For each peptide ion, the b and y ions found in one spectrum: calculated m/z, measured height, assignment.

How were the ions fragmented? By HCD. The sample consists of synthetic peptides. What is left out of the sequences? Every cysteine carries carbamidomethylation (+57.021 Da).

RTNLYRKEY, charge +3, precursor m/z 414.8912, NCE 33
182.0812	718	y1
258.1561	219	b2
372.1990	999	b3
402.7274	390	b6^2
466.7749	935	b7^2
485.2831	305	b4
531.2961	525	b8^2
595.3198	406	y4
758.3832	416	y5
871.4672	122	y6

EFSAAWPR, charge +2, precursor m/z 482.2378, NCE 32
175.1190	174	y1
265.1477	14	y4^2
272.1717	628	y2
277.1183	78	b2
300.6663	8	y5^2
344.1823	5	y6^2
364.1503	15	b3
458.2510	549	y3
529.2881	828	y4
600.3253	380	y5
687.3573	999	y6
834.4257	36	y7

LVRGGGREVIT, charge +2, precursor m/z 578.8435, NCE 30
120.0655	73	y1
213.1598	148	b2
233.1496	146	y2
348.7168	96	b7^2
369.2609	170	b3
413.2381	230	b8^2
462.7723	278	b9^2
472.7672	131	y9^2
519.3143	999	b10^2
522.3015	42	y10^2
540.3253	26	b6
788.4261	329	y8

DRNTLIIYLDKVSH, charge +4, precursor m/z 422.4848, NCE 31
156.0768	744	y1
243.1088	228	y2
272.1353	69	b2
342.1772	87	y3
386.1783	217	b3
431.2269	415	y7^2
470.2722	104	y4
487.2259	999	b4
487.7689	253	y8^2
544.3110	132	y9^2
585.2991	221	y5
600.3100	370	b5
698.3832	306	y6
713.3940	81	b6
861.4465	474	y7
974.5306	54	y8